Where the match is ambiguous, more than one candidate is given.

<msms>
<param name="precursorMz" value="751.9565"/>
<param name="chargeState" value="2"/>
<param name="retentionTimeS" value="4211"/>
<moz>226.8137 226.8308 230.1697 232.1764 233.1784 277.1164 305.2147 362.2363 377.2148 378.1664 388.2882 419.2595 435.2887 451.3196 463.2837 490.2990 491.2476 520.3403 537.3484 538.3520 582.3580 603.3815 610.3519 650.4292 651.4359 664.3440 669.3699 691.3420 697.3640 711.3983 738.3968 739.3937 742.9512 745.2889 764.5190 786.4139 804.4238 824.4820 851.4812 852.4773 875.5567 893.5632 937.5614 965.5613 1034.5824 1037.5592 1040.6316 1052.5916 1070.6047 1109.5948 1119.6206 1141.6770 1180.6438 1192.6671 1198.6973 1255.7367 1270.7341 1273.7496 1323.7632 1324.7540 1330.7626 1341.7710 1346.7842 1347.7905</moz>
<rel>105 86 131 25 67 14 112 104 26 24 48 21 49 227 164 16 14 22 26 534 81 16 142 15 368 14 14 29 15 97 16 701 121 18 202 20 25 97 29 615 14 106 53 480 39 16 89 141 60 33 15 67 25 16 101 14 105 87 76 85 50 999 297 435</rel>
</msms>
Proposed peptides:
1) (+304.21)-GTFEIISK(+304.21), low
2) (+304.21)-GTFELISK(+304.21), low
These differ only by I and L, which have the same mass.
Matched peaks under the best match: FE internal = 277.12, intact tag = 305.21, b1 = 362.24, TFE internal = 378.17, a2 = 435.29, y1 = 451.32, b2 = 463.28, TFEI internal = 491.25, y2-H2O = 520.34, y2 = 538.35, a3 = 582.36, b3 = 610.35, y3 = 651.44, a4 = 711.40, b4 = 739.39, precursor-H2O(2+) = 742.95, y4 = 764.52, a5 = 824.48, b5 = 852.48, y5-H2O = 875.56, y5 = 893.56, a6 = 937.56, b6 = 965.56, b7-H2O = 1034.58, y6 = 1040.63, b7 = 1052.59, y7 = 1141.68

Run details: Protease used: trypsin. Acquisition was done on Orbitrap Fusion Lumos.